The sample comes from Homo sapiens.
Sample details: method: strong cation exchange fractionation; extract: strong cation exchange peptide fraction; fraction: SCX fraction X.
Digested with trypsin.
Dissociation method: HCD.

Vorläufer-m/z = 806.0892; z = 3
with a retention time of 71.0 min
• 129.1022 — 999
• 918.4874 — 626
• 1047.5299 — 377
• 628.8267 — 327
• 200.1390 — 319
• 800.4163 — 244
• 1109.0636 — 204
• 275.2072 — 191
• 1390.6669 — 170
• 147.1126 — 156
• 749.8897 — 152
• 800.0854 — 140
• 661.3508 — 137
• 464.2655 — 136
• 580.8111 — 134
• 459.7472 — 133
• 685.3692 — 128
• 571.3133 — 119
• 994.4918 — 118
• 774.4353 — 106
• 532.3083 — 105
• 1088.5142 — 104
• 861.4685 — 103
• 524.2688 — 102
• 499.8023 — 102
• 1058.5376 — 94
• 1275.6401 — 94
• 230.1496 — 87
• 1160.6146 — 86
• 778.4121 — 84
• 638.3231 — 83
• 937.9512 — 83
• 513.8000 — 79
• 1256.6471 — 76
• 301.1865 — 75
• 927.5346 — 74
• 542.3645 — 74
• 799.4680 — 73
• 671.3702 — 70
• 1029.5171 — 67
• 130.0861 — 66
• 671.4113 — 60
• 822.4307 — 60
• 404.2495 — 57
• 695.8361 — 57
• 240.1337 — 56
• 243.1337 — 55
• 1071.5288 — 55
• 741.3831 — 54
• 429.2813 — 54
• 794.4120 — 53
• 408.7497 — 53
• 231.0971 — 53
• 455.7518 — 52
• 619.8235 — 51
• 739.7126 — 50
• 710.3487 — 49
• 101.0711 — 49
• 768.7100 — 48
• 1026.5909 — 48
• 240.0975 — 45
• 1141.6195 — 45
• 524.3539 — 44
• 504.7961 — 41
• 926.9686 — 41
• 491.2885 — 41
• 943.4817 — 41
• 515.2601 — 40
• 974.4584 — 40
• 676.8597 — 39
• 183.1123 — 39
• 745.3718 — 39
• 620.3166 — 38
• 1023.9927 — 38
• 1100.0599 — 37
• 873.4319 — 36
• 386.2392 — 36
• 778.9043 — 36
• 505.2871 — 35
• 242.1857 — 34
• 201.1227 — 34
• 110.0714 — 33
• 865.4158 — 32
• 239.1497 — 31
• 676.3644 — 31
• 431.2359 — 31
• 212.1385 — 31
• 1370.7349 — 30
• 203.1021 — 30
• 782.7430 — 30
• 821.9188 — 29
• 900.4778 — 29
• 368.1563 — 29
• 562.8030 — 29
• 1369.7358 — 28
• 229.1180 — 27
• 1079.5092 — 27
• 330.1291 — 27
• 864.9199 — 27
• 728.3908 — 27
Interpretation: AKTKLEQQVDDLEGSLEQEKK
Match confidence: 0.99
Modifications: none | Formula: C102H174N28O39 | Share of listed intensity explained: 86% | Bond coverage: 19 of 20 | Measured neutral mass: 2415.246 Da | Residues the ladder does not order: A1-K2
Ion assignments:
101.0711,immonium Q
129.1022,y1-H2O
130.0861,y1-NH3
147.1126,y1
183.1123,b2-NH3
200.1390,b2
201.1227,int(SL)
212.1385,int(KT-H2O)
229.1180,int(DL)
230.1496,int(KT)
242.1857,int(KL)
243.1337,int(LE)
275.2072,y2
301.1865,b3
330.1291,int(VDD)
386.2392,y3-H2O
404.2495,y3
429.2813,b4
431.2359,y7(2+)
455.7518,b8-NH3(2+)
459.7472,y8(2+)
464.2655,b8(2+)
504.7961,b9-H2O(2+)
505.2871,b9-NH3(2+)
513.8000,b9(2+)
515.2601,y9-H2O(2+)
524.2688,y9(2+)
524.3539,b5-H2O
532.3083,y4
542.3645,b5
562.8030,b10-NH3(2+)
571.3133,b10(2+)
580.8111,y10(2+)
619.8235,b11-H2O(2+)
620.3166,b11-NH3(2+)
628.8267,b11(2+)
638.3231,y11(2+)
661.3508,y5
671.4113,b6
676.3644,b12-H2O(2+)
676.8597,b12-NH3(2+)
685.3692,b12(2+)
695.8361,y12(2+)
739.7126,y19(3+)
741.3831,b13-NH3(2+)
745.3718,y13(2+)
749.8897,b13(2+)
774.4353,y6
799.4680,b7
800.0854,precursor-H2O(3+)
800.4163,precursor-NH3(3+)
821.9188,b15(2+)
861.4685,y7
864.9199,y15-NH3(2+)
865.4158,y15-NH3(2+) 13C
873.4319,y15(2+)
900.4778,y8-H2O
918.4874,y8
937.9512,y16(2+)
994.4918,y17(2+)
1026.5909,b9
1029.5171,y9-H2O
1047.5299,y9
1058.5376,y18(2+)
1071.5288,b19(2+)
1100.0599,y19-H2O(2+)
1109.0636,y19(2+)
1141.6195,b10
1160.6146,y10
1256.6471,b11
1275.6401,y11
1369.7358,b12
1370.7349,b12 13C
1390.6669,y12